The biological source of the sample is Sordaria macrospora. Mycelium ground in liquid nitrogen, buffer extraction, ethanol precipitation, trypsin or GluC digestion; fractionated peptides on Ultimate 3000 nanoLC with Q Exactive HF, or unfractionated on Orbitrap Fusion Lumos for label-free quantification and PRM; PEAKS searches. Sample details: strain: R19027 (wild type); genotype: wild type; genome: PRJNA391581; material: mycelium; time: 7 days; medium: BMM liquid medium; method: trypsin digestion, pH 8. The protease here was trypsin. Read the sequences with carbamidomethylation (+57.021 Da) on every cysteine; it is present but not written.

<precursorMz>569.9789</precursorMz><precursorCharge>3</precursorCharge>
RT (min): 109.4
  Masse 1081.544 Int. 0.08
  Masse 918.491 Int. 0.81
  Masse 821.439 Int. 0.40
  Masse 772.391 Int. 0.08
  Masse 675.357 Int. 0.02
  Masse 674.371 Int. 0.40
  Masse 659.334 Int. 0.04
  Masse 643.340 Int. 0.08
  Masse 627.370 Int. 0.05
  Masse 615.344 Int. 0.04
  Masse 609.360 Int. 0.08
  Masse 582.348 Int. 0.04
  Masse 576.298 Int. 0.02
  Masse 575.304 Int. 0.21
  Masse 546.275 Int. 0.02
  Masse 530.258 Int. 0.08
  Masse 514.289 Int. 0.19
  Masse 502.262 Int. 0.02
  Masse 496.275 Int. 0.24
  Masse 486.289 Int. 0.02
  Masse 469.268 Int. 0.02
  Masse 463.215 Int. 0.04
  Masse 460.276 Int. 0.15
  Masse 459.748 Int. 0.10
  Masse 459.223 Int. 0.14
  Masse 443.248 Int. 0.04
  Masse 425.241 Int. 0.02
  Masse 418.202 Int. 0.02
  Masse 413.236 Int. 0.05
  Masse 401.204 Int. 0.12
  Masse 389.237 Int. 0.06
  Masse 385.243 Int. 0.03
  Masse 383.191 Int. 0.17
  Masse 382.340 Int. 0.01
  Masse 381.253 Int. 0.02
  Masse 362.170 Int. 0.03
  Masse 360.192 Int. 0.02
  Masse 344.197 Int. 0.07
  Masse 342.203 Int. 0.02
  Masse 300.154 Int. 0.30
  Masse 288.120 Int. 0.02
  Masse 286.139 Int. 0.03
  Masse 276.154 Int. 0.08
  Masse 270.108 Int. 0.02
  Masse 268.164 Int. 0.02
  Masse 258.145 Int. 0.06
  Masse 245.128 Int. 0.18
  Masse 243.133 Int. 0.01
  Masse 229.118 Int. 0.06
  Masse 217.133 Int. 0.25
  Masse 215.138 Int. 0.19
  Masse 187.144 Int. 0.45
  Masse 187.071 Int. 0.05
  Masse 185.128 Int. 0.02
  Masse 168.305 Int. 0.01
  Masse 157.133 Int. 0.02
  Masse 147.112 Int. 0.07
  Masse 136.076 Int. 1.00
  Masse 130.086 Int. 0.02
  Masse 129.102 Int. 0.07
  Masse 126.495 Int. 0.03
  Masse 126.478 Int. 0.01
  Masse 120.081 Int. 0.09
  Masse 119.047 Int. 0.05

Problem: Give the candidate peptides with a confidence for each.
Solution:
1. TLIDALYPFVDALEK, probability 0.99

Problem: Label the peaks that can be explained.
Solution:
120.081	immonium F
129.102	y1-H2O
130.086	y1-NH3
136.076	immonium Y
147.112	y1
157.133	internal AL-CO
185.128	internal AL
187.071	internal DA
187.144	a2
215.138	b2
217.133	internal PF-CO
229.118	internal ID
243.133	internal LE
245.128	internal PF
258.145	y2-H2O
276.154	y2
286.139	internal VDA
300.154	internal IDA
342.203	internal LID
344.197	internal PFV
362.170	internal FVD
389.237	y3
413.236	internal LIDA
425.241	b4-H2O
443.248	b4
459.223	internal PFVD
459.748	y8(2+)
460.276	y4
463.215	internal DALY
486.289	a5
496.275	b5-H2O
514.289	b5
530.258	internal PFVDA
575.304	y5
609.360	b6-H2O
627.370	b6
643.340	internal PFVDAL
674.371	y6
821.439	y7
918.491	y8
1081.544	y9

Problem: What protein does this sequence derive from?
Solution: Dihydroxyacetone kinase (SMACR_02626, A0A8S9A4M4), residues 547 to 561.